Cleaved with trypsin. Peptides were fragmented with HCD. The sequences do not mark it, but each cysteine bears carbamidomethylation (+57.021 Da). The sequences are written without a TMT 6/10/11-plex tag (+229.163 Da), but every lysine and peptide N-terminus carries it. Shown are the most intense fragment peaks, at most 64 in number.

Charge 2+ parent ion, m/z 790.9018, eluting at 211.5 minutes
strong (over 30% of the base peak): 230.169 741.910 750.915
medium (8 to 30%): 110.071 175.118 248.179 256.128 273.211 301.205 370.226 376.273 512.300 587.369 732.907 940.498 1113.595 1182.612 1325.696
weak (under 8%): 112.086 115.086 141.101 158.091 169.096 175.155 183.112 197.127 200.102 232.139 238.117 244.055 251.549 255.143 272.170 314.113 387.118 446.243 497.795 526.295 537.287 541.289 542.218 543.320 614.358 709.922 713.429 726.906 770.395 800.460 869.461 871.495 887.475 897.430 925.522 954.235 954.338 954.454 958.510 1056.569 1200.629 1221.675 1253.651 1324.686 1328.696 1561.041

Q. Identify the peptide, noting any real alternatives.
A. {"AS(+79.97)GGGAASVAPSALR": "high"}

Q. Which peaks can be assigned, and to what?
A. 741.910 = prec-H3PO4++ | 230.169 = whole tag | 175.118 = y1 | 301.205 = b1 | 1182.612 = y14-H3PO4 | 1113.595 = y13 | 370.226 = b2-H3PO4 | 273.211 = a1 | 256.128 = int APS | 940.498 = b10-H3PO4 | 869.461 = b9-H3PO4 | 526.295 = y5-NH3 | 770.395 = b8-H3PO4 | 158.091 = y1-NH3 | 112.086 = R-NH3 immonium | 141.101 = int AP-CO | 713.429 = y7 | 200.102 = int GAA | 169.096 = int AP | 238.117 = int APS-H2O | 871.495 = y9 | 543.320 = y5 | 614.358 = y6 | 1056.569 = y12 | 800.460 = y8 | 541.289 = b5-H3PO4

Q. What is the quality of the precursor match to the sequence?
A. The theoretical m/z is 790.9034, which gives an error of -2.0 ppm.

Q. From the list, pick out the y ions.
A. y1, y5, y6, y7, y8, y9, y12 and y13.

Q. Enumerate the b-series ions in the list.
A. b1.